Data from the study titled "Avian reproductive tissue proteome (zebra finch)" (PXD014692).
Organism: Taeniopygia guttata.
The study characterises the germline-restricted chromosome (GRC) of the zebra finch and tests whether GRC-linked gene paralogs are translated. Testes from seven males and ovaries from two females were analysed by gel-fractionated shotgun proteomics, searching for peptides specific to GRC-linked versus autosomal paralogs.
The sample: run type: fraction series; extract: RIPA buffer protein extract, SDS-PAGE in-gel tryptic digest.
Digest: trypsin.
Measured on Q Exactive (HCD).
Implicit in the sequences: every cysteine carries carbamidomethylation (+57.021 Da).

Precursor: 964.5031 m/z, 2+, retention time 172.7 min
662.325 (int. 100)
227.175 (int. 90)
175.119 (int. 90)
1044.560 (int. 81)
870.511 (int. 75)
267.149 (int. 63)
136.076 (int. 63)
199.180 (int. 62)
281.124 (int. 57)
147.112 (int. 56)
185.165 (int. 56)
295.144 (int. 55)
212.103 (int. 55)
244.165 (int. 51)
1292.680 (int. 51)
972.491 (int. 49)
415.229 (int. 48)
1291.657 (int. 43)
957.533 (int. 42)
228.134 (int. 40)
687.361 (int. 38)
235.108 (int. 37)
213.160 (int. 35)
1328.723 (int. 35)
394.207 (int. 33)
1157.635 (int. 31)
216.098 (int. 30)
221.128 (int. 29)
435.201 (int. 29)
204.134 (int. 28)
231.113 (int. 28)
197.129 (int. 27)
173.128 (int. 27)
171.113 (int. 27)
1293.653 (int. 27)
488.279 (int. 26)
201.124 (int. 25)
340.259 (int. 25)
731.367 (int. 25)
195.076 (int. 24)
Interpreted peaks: 147.112 (y1), 244.165 (y2), 415.229 (y4), 870.511 (y9), 957.533 (y10), 1044.560 (y11), 1328.723 (y14), 295.144 (b2), 435.201 (b4-H2O), 267.149 (a2)
Rank 1: FFASFGNLSSATAVLGNPK
Confidence in the match: moderate
Measured neutral mass: 1926.992 Da